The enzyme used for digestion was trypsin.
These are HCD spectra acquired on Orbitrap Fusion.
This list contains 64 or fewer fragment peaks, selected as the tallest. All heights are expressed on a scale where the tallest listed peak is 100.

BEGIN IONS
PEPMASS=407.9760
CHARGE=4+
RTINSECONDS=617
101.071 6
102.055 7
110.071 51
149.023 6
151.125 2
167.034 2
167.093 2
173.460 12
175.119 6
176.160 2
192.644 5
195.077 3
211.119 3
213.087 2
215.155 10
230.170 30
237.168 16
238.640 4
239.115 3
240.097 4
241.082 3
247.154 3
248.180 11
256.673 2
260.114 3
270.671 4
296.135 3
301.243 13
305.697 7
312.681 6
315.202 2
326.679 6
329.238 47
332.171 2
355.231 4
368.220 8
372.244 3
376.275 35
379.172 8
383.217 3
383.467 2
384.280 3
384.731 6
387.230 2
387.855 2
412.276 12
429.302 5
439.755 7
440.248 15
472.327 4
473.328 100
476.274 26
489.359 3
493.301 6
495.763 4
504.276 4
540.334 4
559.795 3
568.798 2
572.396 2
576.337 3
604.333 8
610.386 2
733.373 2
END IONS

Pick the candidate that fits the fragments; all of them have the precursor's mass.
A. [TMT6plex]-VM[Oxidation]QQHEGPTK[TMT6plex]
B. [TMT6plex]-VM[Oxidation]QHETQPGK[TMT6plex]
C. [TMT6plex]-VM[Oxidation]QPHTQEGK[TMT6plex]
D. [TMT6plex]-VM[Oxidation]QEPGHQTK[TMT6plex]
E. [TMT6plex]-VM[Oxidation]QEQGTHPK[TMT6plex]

Pick E, [TMT6plex]-VM[Oxidation]QEQGTHPK[TMT6plex].

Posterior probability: 0.99
What each peak is:
y1+	376.275
y2+	473.328
y2++	237.168
y3+	610.386
y3++	305.697
y5++	384.731
b1+	329.238
b2+	476.274
b3+	604.333
b4+	733.373
y6-H2O++	439.755
y6-NH3++	440.248
y7-H2O++	504.276
y8-NH3++	568.798
b2-CH4SO+	412.276
b3-CH4SO+	540.334
a1+	301.243
a3+	576.337
TH-CO internal	211.119
TH internal	239.115
GTH internal	296.135
imm Q	101.071
imm E	102.055
imm H	110.071
whole tag	230.170